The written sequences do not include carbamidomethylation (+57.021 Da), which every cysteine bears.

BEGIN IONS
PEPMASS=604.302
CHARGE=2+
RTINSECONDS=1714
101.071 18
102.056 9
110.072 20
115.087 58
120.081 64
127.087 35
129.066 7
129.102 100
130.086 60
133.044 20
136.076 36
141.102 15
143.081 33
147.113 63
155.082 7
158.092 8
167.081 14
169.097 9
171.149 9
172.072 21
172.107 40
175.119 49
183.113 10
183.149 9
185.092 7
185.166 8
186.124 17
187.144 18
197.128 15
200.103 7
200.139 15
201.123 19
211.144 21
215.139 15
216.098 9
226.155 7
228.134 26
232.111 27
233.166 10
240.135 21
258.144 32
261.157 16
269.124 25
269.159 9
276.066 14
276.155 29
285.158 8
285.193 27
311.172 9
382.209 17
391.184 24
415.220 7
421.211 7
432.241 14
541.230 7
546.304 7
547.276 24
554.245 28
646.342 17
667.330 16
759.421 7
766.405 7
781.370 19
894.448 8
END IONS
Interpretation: AAGNLNIYDEK (secure)
PTMs: none | Calculated monoisotopic mass: 1206.5881 Da | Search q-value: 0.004 | Source protein: Small ribosomal subunit protein mS29 (PTTT1_LOCUS7219, A0A8J9WZL6) | Location: 38-48 | Species: Phaeodactylum tricornutum | Precursor neutral mass: 1206.589 Da | Cleavage: one end was not made by the enzyme | Stretches of unproven order: none
Fragment assignments: 129.102 is y1-H2O, 147.113 is y1, 130.086 is y1-NH3, 115.087 is a2, 172.107 is a3, 136.076 is immonium Y, 143.081 is b2, 258.144 is y2-H2O, 276.155 is y2, 554.245 is y4, 391.184 is y3, 781.370 is y6, 667.330 is y5, 102.056 is immonium E, 894.448 is y7, 285.158 is internal GNL, 200.103 is b3

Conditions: Species sampled: Phaeodactylum tricornutum. Conditions of this sample: strain: Pt1 CCMP2561; material: cells; time: 7 days. Cleavage enzyme: trypsin. Tandem mass spectra were obtained on Q Exactive HF by means of HCD fragmentation.